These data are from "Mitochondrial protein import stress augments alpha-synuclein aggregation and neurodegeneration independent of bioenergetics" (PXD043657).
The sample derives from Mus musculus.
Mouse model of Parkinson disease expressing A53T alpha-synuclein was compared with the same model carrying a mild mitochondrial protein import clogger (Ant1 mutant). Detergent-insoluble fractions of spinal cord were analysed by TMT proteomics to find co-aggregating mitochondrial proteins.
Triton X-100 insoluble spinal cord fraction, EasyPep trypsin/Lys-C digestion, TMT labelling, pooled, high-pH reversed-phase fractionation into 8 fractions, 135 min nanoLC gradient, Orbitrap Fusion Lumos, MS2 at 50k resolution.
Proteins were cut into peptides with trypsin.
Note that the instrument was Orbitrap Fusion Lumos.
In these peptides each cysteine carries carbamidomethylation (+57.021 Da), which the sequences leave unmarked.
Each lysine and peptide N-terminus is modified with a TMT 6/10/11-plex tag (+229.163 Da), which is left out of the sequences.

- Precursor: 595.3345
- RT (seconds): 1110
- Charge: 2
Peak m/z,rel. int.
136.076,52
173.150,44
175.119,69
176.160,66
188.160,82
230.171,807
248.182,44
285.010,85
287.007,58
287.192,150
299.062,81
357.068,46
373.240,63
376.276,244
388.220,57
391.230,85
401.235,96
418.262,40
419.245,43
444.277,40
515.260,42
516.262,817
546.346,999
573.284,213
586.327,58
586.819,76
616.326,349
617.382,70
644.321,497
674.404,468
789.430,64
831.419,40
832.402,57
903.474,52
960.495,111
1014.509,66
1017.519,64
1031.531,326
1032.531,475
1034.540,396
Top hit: GNDGAP[Oxidation]GK
Assignment confidence: 0.75
Measured neutral mass: 1188.654 Da
Peak labels: 230.171 -> intact tag | 287.192 -> b1 | 373.240 -> a2 | 376.276 -> y1 | 401.235 -> b2 | 516.262 -> b3 | 546.346 -> y3 | 573.284 -> b4 | 586.327 -> precursor-H2O^2 | 586.819 -> precursor-NH3^2 | 616.326 -> a5 | 617.382 -> y4 | 644.321 -> b5 | 674.404 -> y5 | 789.430 -> y6 | 903.474 -> y7